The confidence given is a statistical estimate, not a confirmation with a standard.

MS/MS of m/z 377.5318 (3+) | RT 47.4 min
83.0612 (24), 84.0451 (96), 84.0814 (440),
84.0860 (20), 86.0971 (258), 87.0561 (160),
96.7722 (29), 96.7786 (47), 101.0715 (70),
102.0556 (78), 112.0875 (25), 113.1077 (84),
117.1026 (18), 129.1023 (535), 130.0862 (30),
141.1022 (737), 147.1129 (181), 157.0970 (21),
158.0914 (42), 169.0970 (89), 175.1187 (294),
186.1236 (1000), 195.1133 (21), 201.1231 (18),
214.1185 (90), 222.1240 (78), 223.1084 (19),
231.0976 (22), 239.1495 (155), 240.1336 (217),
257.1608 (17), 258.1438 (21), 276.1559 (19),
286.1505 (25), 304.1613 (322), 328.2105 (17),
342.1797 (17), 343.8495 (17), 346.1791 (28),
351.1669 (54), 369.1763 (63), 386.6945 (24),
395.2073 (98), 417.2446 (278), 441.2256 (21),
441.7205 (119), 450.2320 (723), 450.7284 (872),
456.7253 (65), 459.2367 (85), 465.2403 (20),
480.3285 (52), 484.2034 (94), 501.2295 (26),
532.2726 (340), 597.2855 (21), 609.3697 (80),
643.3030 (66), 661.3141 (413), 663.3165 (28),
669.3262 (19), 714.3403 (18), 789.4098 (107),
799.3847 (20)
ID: (+57.02)-GVQKEDIER [likely]
Marked peaks:
83.0612 (24) [?], 84.0451 (96) [imm. E-H2O], 84.0814 (440) [imm. K-NH3],
84.0860 (20) [?], 86.0971 (258) [imm. L/I], 87.0561 (160) [a1],
96.7722 (29) [?], 96.7786 (47) [?], 101.0715 (70) [imm. Q],
102.0556 (78) [imm. E], 112.0875 (25) [imm. R-NH3], 113.1077 (84) [?],
117.1026 (18) [?], 129.1023 (535) [?], 130.0862 (30) [?],
141.1022 (737) [?], 147.1129 (181) [?], 157.0970 (21) [?],
158.0914 (42) [y1-NH3], 169.0970 (89) [?], 175.1187 (294) [y1],
186.1236 (1000) [a2], 195.1133 (21) [?], 201.1231 (18) [?],
214.1185 (90) [b2], 222.1240 (78) [?], 223.1084 (19) [?],
231.0976 (22) [?], 239.1495 (155) [?], 240.1336 (217) [internal KE-H2O],
257.1608 (17) [internal QK], 258.1438 (21) [internal KE], 276.1559 (19) [?],
286.1505 (25) [y2-H2O], 304.1613 (322) [y2], 328.2105 (17) [?],
342.1797 (17) [b3], 343.8495 (17) [?], 346.1791 (28) [?],
351.1669 (54) [?], 369.1763 (63) [?], 386.6945 (24) [y6-NH3(2+)],
395.2073 (98) [y6(2+)], 417.2446 (278) [y3], 441.2256 (21) [?],
441.7205 (119) [?], 450.2320 (723) [y7-H2O(2+)], 450.7284 (872) [y7-NH3(2+)],
456.7253 (65) [?], 459.2367 (85) [y7(2+)], 465.2403 (20) [?],
480.3285 (52) [?], 484.2034 (94) [?], 501.2295 (26) [internal QKED],
532.2726 (340) [y4], 597.2855 (21) [?], 609.3697 (80) [?],
643.3030 (66) [y5-H2O], 661.3141 (413) [y5], 663.3165 (28) [?],
669.3262 (19) [?], 714.3403 (18) [b6], 789.4098 (107) [y6],
799.3847 (20) [?]

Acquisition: Cleaved with trypsin. Fragment spectra were generated by HCD and measured on Q Exactive.